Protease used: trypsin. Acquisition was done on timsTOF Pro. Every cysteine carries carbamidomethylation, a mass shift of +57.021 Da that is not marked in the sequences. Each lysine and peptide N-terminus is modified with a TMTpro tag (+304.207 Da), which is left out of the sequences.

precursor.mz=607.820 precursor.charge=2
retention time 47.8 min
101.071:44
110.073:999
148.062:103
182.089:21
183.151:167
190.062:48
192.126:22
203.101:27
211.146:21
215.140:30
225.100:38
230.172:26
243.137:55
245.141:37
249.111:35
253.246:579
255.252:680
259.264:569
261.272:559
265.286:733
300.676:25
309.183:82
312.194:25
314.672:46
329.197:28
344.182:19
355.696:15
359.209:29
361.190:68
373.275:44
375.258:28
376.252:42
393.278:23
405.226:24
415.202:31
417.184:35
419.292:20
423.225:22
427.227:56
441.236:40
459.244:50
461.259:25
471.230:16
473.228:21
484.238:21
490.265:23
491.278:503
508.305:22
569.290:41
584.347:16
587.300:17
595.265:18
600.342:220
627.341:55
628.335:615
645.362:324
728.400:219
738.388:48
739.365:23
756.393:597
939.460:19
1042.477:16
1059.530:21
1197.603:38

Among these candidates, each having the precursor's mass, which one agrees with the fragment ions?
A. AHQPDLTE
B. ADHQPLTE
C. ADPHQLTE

Selected: B, ADHQPLTE.

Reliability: very high, 99%
Fragment annotation:
H immonium: 110.07
b3: 628.34
b4: 756.39
b2: 491.28
a3: 600.34
a4: 728.40
y1: 148.06
b5^2: 427.23
y4: 459.24
b4-18: 738.39
Q immonium: 101.07
b1: 376.25
y5-18: 569.29
y4-18: 441.24
y2: 249.11
int(LT): 215.14
int(PLT): 312.19
b4-17: 739.37
y3-18: 344.18
y5: 587.30